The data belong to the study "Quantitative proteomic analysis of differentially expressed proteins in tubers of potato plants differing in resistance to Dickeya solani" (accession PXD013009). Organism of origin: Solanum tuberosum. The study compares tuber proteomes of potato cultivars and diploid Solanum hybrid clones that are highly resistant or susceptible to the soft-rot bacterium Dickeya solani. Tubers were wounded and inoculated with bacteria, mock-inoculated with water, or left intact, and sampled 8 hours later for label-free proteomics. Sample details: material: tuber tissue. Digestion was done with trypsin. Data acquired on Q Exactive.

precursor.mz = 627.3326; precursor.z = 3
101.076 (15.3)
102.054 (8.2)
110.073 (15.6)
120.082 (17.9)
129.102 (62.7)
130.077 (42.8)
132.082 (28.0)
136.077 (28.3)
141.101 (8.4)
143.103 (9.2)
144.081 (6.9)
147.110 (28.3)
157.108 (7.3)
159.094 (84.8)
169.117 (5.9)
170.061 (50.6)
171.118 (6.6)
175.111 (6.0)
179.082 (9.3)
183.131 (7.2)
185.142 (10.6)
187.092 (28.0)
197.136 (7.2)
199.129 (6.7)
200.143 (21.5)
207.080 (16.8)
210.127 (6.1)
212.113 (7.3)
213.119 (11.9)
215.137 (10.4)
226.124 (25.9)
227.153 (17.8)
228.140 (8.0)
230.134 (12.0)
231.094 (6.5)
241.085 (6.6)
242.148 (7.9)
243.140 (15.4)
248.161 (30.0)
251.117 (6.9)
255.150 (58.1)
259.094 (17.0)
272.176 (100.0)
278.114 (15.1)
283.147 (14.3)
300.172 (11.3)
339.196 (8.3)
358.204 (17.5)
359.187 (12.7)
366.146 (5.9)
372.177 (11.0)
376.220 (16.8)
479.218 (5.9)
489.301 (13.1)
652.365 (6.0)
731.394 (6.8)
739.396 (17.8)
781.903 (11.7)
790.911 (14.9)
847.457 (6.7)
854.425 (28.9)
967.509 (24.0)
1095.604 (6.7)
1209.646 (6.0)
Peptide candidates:
* WIEELNKLDSYIQTK | 99%
Mods: none
Formula: C86H134N20O27
Calculated monoisotopic mass: 1878.9727 Da
Precursor mass error: +1.7 ppm
Share of listed intensity explained: 50%
Bond coverage: 12 of 14
Precursor neutral mass: 1878.976 Da
Stretches of unproven order: E3-L5
Peak identities: 102.054 -> E immonium | 129.102 -> y1-H2O | 136.077 -> Y immonium | 147.110 -> y1 | 159.094 -> W immonium | 242.148 -> int(IQ) | 248.161 -> y2 | 259.094 -> int(EE) | 272.176 -> a2 | 300.172 -> b2 | 358.204 -> y3-H2O | 359.187 -> y3-NH3 | 372.177 -> int(IEE) | 376.220 -> y3 | 489.301 -> y4 | 652.365 -> y5 | 739.396 -> y6 | 781.903 -> y13-H2O²⁺ | 790.911 -> y13²⁺ | 847.457 -> y14²⁺ | 854.425 -> y7 | 967.509 -> y8 | 1095.604 -> y9 | 1209.646 -> y10